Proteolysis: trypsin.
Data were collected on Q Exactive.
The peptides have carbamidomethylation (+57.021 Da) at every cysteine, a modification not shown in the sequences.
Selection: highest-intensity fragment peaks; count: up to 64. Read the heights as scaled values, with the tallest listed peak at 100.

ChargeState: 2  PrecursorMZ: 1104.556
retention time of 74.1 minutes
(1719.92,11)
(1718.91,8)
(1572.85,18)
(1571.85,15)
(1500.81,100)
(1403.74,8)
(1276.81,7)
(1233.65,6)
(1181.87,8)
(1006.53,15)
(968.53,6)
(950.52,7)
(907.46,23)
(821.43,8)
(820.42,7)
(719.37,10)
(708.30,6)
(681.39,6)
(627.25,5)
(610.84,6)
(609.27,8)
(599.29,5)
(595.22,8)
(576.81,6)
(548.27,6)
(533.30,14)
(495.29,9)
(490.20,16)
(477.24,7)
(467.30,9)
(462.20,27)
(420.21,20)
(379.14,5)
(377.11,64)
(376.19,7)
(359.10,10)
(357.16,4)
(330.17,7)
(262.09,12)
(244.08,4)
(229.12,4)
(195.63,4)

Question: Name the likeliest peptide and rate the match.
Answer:
1. CTDIFAPGLNIVSTWIGTDK, confident

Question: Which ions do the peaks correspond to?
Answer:
229.12 → internal-DI
244.08 → b(2)-H2O
262.09 → b(2)
330.17 → internal-TDI
359.10 → b(3)-H2O
376.19 → internal-DIF
377.11 → b(3)
420.21 → y(4)
462.20 → a(4)
477.24 → internal-TDIF
490.20 → b(4)
495.29 → internal-PGLNI
533.30 → y(5)
708.30 → b(6)
719.37 → y(6)
820.42 → y(7)
907.46 → y(8)
1006.53 → y(9)
1233.65 → y(11)
1500.81 → y(14)
1571.85 → y(15)
1572.85 → y(15)+i
1718.91 → y(16)
1719.92 → y(16)+i

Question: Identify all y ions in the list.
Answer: y4, y5, y6, y7, y8, y9, y11, y14, y15 and y16.

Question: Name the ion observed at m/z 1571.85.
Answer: The signal at m/z 1571.85 corresponds to y(15), namely the last 15 residues (APGLNIVSTWIGTDK), charge 1+.

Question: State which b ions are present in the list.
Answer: b2, b3, b4 and b6.